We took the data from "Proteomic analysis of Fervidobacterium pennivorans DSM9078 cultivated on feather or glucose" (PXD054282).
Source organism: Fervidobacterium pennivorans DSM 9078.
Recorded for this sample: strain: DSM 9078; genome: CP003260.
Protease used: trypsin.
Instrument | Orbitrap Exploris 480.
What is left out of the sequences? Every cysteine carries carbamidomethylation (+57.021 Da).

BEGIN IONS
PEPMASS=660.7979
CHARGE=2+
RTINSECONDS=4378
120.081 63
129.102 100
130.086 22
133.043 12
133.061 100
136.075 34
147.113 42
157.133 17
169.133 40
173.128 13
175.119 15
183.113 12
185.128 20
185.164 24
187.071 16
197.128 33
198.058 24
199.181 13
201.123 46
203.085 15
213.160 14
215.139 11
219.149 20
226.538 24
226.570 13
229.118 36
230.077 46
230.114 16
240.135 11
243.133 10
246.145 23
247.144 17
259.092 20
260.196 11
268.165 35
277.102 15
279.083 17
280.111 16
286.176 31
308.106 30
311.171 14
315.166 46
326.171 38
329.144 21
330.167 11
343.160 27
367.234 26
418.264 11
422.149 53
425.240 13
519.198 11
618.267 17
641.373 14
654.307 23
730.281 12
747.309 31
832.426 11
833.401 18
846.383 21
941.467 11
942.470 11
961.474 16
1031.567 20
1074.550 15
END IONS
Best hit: CFNPVEVGGDIN
Reliability: 99%
Could also be: none found
Chemical formula: C56H85N15O20S | Mass error: -0.3 ppm | Intensity explained: 37% | Backbone bonds with an ion: 8 of 11 | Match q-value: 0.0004 | Source protein: Oligopeptide/dipeptide ABC transporter, ATP-binding protein (Ferpe_1835, H9UEE3) | Location: 320-331 | Taxon: Fervidobacterium pennivorans | Measured neutral mass: 1319.581 Da | Residues whose order the peaks leave open: C1-F2, G8-D10
Peaks accounted for:
120.081 imm(F)
133.043 a1+
133.061 y1+
229.118 y2-NH3+
230.077 int GGD
246.145 y2+
280.111 a2+
308.106 b2+
311.171 int NPV
326.171 int PVE
329.144 int VGGD
343.160 y3-H2O+
422.149 b3+
425.240 int PVEV
519.198 b4+
618.267 b5+
730.281 b6-NH3+
747.309 b6+
846.383 b7+